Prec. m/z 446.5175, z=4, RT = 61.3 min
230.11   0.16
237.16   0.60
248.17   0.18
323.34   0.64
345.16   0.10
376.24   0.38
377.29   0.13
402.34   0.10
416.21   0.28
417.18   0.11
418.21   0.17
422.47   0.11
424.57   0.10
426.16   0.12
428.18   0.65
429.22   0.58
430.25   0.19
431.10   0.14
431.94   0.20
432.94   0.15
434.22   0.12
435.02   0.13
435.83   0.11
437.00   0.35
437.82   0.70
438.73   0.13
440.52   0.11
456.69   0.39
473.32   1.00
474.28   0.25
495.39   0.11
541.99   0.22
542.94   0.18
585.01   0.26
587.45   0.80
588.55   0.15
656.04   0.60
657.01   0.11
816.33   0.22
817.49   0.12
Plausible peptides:
  [TMT6plex]-ADWVDK[TMT6plex]HPK[TMT6plex] - 99%
Chemical formula: C74[13C]12H134N17[15N]3O20
Neutral mass: 1782.041 Da
Peak identities:
230.11   0.16 none
237.16   0.60 y2++
248.17   0.18 none
323.34   0.64 y4+++
345.16   0.10 none
376.24   0.38 y1
377.29   0.13 y1 M+1
402.34   0.10 none
416.21   0.28 b2
417.18   0.11 b2 M+1
418.21   0.17 none
422.47   0.11 none
424.57   0.10 none
426.16   0.12 none
428.18   0.65 none
429.22   0.58 none
430.25   0.19 none
431.10   0.14 none
431.94   0.20 none
432.94   0.15 none
434.22   0.12 none
435.02   0.13 none
435.83   0.11 none
437.00   0.35 none
437.82   0.70 b7+++
438.73   0.13 none
440.52   0.11 none
456.69   0.39 y7+++
473.32   1.00 y2
474.28   0.25 y2 M+1
495.39   0.11 none
541.99   0.22 y5++
542.94   0.18 none
585.01   0.26 none
587.45   0.80 b6++
588.55   0.15 none
656.04   0.60 b7++
657.01   0.11 none
816.33   0.22 b5
817.49   0.12 b5 M+1

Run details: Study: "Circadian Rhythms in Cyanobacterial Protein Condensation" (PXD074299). The sample material stems from Synechococcus elongatus PCC 7942 = FACHB-805. Experimental condition: strain: PCC 7942; time: dawn; extract: insoluble pellet fraction. Protein digestion was performed with trypsin. Spectra from Orbitrap Fusion Lumos, fragmentation method CID. Fragment masses are of low resolution, good to about 0.5 m/z.